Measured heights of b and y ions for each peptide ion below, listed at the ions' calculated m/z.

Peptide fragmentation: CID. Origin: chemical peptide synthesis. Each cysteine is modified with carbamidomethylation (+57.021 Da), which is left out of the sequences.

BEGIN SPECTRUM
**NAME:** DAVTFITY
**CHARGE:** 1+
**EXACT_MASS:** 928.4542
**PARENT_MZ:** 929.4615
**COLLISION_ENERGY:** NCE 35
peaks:
(387.1874,3) (b4)
(534.2559,23) (b5)
(543.2813,6) (y4)
(644.3290,12) (y5)
(647.3399,100) (b6)
(743.3974,4) (y6)
(748.3876,86) (b7)
END SPECTRUM

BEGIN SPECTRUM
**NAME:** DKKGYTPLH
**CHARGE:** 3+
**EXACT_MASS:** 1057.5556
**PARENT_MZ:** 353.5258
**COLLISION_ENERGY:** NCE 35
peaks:
(156.0768,55) (y1)
(183.6104,14) (y3²⁺)
(234.1343,6) (y4²⁺)
(244.1292,5) (b2)
(269.1608,6) (y2)
(296.6581,6) (b5²⁺)
(315.6659,100) (y5²⁺)
(344.1767,5) (y6²⁺)
(347.1819,27) (b6²⁺)
(366.2136,50) (y3)
(372.2242,4) (b3)
(395.7083,5) (b7²⁺)
(408.2242,12) (y7²⁺)
(429.2456,12) (b4)
(452.2504,22) (b8²⁺)
(467.2613,11) (y4)
(472.2716,10) (y8²⁺)
(592.3090,4) (b5)
(687.3461,2) (y6)
(693.3566,3) (b6)
END SPECTRUM

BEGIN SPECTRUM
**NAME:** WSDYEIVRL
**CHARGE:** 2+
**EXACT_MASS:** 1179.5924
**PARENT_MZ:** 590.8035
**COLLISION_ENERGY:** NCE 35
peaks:
(250.6814,1) (y4²⁺)
(274.1186,16) (b2)
(288.2030,51) (y2)
(315.2027,1) (y5²⁺)
(387.2714,46) (y3)
(389.1456,13) (b3)
(396.7343,1) (y6²⁺)
(454.2478,4) (y7²⁺)
(497.7638,3) (y8²⁺)
(500.3555,46) (y4)
(525.2562,100) (b8²⁺)
(552.2089,11) (b4)
(629.3981,32) (y5)
(681.2515,11) (b5)
(792.4614,25) (y6)
(794.3356,10) (b6)
(893.4039,14) (b7)
(907.4883,63) (y7)
(994.5204,19) (y8)
(1049.5051,6) (b8)
END SPECTRUM

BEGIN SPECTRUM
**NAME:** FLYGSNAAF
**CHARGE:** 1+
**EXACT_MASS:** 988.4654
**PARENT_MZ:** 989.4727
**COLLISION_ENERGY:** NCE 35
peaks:
(422.2034,5) (y4)
(424.2231,1) (b3)
(481.2445,1) (b4)
(509.2354,4) (y5)
(566.2569,11) (y6)
(568.2766,4) (b5)
(682.3195,10) (b6)
(729.3203,51) (y7)
(753.3566,70) (b7)
(824.3937,100) (b8)
(842.4043,2) (y8)
END SPECTRUM

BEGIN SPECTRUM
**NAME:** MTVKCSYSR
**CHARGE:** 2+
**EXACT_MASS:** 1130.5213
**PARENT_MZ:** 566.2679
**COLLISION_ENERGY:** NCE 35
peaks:
(175.1190,5) (y1)
(233.0954,4) (b2)
(262.1510,4) (y2)
(332.1638,2) (b3)
(400.6896,20) (y6²⁺)
(425.2143,6) (y3)
(450.2238,38) (y7²⁺)
(460.2588,4) (b4)
(479.2121,5) (b8²⁺)
(500.7477,30) (y8²⁺)
(512.2463,27) (y4)
(620.2895,6) (b5)
(672.2770,100) (y5)
(707.3215,2) (b6)
(800.3719,52) (y6)
(870.3848,4) (b7)
(899.4404,24) (y7)
(957.4169,4) (b8)
(1000.4880,7) (y8)
END SPECTRUM

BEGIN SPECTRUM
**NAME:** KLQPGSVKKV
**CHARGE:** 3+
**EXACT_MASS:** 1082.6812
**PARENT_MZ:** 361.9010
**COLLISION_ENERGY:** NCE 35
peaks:
(242.1863,27) (b2)
(370.2449,18) (b3)
(374.2762,9) (y3)
(421.7584,18) (y8²⁺)
(478.3004,100) (y9²⁺)
(483.8084,27) (b9²⁺)
(560.3766,18) (y5)
(714.4509,27) (y7)
END SPECTRUM